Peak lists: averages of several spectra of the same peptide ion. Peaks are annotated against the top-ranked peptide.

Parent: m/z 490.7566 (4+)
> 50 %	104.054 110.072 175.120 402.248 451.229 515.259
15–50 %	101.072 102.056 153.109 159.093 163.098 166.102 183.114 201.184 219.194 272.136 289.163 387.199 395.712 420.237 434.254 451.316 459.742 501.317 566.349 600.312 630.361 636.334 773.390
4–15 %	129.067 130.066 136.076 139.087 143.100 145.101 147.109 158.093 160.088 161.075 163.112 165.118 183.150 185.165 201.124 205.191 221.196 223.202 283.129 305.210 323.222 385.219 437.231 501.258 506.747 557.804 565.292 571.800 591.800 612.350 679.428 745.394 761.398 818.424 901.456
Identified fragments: 175.120 y1 | 289.163 y2 | 402.248 y3 | 501.317 y4 | 630.361 y5 | 761.398 y6 | 818.424 y7 | 434.254 b1 | 565.292 b2 | 636.334 b3 | 773.390 b4 | 387.199 b4++ | 901.456 b5 | 451.229 b5++ | 515.259 b6++ | 571.800 b7++ | 600.312 b8++ | 158.093 y1-NH3 | 272.136 y2-NH3 | 385.219 y3-NH3 | 612.350 y5-H2O | 506.747 b6-NH3++ | 591.800 b8-NH3++ | 745.394 a4 | 101.072 immonium Q | 102.056 immonium E | 104.054 immonium M | 110.072 immonium H | 305.210 whole tag
Rank 1: (itraq8)-EMAHQQIGMEVLNR
Reliability: secure
Modifications: an iTRAQ 8-plex tag on the N-terminus | Formula: C75[13C]7H138N25[15N]O25S2 | Source protein: Translation initiation factor IF-3 (infC, P0A707) | Protein positions: 134-147 | Protein's organism: Escherichia coli

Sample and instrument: Sample source (organism): Escherichia coli. Fragmentation technique: HCD.